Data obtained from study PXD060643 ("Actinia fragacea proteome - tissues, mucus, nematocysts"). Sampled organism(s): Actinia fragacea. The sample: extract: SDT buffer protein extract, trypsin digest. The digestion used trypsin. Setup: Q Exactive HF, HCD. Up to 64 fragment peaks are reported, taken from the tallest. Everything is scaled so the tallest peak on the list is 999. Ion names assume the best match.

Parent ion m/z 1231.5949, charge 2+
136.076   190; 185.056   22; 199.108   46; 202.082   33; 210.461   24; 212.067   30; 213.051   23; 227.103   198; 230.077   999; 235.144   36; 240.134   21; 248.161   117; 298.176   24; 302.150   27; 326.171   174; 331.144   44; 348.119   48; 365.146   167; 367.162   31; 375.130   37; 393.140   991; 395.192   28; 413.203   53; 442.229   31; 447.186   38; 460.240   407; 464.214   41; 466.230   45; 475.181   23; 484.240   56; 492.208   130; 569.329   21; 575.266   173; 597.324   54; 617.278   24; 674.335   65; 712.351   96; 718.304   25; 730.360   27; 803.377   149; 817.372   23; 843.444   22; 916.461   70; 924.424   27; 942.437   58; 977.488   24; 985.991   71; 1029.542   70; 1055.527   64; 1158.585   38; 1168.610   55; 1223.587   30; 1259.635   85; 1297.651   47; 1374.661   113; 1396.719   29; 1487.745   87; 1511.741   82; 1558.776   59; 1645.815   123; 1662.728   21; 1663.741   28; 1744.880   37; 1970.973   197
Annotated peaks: 248.161 y2 | 460.240 y4 | 575.266 y5 | 674.335 y6 | 803.377 y7 | 916.461 y8 | 1029.542 y9 | 1158.585 y10 | 1259.635 y11 | 1374.661 y12 | 1487.745 y13 | 1558.776 y14 | 1645.815 y15 | 1744.880 y16 | 1970.973 y18 | 985.991 y18++ | 230.077 b2 | 393.140 b3 | 492.208 b4 | 718.304 b6 | 817.372 b7 | 442.229 y4-H2O | 977.488 y18-NH3++ | 212.067 b2-H2O | 213.051 b2-NH3 | 375.130 b3-H2O | 475.181 b4-NH3 | 202.082 a2 | 365.146 a3 | 464.214 a4 | 199.108 internal-PE-CO | 227.103 internal-PE | 326.171 internal-VPE | 413.203 internal-PEVS | 484.240 internal-PEVSA | 597.324 internal-PEVSAL | 136.076 Imm-Y
Top hit: DNYVPEVSALDTELIEVDPDTK - firm, 99%
Modified residues: none
Molecular formula: C107H168N24O42
Calculated monoisotopic mass: 2461.1748 Da
Precursor error: +0.2 ppm
Explained intensity: 84%
Bond coverage: 17 of 21
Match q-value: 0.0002
Neutral mass: 2461.175 Da
Residues whose order the peaks leave open: D1-N2, P5-E6, P19-D20, T21-K22